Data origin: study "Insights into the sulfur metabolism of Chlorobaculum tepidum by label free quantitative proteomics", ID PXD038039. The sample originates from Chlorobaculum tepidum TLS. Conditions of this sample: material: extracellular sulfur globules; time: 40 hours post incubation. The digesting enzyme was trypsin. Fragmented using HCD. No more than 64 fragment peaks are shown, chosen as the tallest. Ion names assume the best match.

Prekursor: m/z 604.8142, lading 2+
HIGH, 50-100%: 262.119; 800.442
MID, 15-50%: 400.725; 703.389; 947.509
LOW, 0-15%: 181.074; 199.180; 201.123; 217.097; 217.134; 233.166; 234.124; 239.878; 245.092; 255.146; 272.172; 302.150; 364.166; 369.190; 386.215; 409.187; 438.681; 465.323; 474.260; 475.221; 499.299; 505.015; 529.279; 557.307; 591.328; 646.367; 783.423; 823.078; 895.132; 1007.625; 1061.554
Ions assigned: 272.172: y2 +PR, 386.215: y3 +N, 499.299: y4 +I, 646.367: y5 +F, 703.389: y6 +G, 800.442: y7 +P, 400.725: y7^2, 947.509: y8 +F, 474.260: y8^2, 1061.554: y9 +N, 262.119: b2 +FN, 409.187: b3 +F, 255.146: y2-NH3, 369.190: y3-NH3, 783.423: y7-NH3, 245.092: b2-NH3, 234.124: a2, 302.150: internal-FPG, 529.279: internal-PGFIN
Match: FNFPGFINPR
Match confidence: 0.99
Mods: none
Chemical formula: C59H81N15O13
Bonds covered: 8 of 9
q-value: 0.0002
Species: Chlorobaculum tepidum
Neutral mass: 1207.614 Da
Order not shown by the fragments: P9-R10